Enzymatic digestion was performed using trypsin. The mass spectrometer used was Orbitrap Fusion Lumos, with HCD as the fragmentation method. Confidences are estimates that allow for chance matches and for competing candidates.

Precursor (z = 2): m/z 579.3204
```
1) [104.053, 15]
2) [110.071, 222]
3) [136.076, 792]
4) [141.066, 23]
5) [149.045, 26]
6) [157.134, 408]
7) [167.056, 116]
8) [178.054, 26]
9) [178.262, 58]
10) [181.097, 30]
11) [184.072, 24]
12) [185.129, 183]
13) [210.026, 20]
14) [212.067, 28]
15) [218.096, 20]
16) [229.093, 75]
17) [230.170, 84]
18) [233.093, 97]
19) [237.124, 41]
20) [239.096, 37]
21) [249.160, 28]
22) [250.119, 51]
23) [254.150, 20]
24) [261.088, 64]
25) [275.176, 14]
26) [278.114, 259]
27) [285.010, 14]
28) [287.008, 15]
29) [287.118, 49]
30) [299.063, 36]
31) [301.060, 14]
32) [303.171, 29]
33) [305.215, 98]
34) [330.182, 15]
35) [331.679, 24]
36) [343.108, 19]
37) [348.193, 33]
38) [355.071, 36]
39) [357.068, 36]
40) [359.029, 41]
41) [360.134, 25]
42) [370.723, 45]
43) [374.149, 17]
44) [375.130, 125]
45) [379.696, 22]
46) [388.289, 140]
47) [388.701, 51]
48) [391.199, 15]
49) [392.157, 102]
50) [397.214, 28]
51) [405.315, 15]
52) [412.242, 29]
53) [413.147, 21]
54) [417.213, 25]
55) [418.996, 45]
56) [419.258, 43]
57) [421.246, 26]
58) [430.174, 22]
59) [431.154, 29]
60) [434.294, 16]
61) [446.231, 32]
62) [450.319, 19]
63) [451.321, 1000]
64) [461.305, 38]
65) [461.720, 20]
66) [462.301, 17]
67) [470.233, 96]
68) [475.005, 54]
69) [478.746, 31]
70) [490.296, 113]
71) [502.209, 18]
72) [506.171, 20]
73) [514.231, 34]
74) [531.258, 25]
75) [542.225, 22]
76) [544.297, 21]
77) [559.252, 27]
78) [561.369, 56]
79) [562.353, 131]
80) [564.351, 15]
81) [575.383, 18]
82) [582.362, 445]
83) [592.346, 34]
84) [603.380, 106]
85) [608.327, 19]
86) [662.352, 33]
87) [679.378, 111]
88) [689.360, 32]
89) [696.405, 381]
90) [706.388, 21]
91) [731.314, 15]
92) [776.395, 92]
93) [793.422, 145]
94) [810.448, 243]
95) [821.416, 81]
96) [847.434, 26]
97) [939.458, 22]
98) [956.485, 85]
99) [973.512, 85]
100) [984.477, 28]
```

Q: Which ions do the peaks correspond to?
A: 451.321 [y1] | 582.362 [y2] | 696.405 [y3] | 810.448 [y4] | 973.512 [y5] | 185.129 [b2] | 348.193 [b3] | 434.294 [y1-NH3] | 564.351 [y2-H2O] | 679.378 [y3-NH3] | 793.422 [y4-NH3] | 397.214 [y4-NH3^2+] | 956.485 [y5-NH3] | 478.746 [y5-NH3^2+] | 330.182 [b3-H2O] | 559.252 [b5-NH3] | 157.134 [a2] | 229.093 [NN internal] | 250.119 [YN-CO internal] | 278.114 [YN internal] | 360.134 [NNM internal] | 391.199 [IYN internal] | 392.157 [YNN internal] | 104.053 [imm M] | 136.076 [imm Y] | 305.215 [whole tag]

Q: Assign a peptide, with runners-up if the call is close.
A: AIYNNMK[TMTpro]
Reliability: 98%